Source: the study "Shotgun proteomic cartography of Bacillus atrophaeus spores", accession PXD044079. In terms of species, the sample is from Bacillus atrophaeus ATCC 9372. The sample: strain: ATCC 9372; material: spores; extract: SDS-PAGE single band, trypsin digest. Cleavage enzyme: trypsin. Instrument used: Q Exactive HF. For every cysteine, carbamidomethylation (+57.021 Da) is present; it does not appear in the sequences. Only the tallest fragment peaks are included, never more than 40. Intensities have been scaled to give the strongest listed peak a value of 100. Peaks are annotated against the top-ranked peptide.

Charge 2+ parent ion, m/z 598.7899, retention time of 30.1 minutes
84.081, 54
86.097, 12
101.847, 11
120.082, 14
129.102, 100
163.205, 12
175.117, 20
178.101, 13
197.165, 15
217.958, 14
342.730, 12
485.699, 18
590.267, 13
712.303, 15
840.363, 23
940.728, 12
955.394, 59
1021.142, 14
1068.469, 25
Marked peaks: 84.081 -> K-NH3 immonium, 86.097 -> L/I immonium, 175.117 -> y1, 590.267 -> parent-NH3(2+), 712.303 -> y5, 840.363 -> y6, 955.394 -> y7, 1068.469 -> y8
Peptide matches:
#1 KIDQYQMDR | very high, 99%
Molecular formula: C50H81N15O17S; Calculated monoisotopic mass: 1195.5656 Da; Precursor mass error: -0.3 ppm; Intensity explained: 49%; Cleavages seen: 5 of 8; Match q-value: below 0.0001; Source protein: Hydroxymethylpyrimidine/phosphomethylpyrimidine kinase (BATR1942_03500, A0ABM5LUY3); Location: 93-101; Organism: Bacillus atrophaeus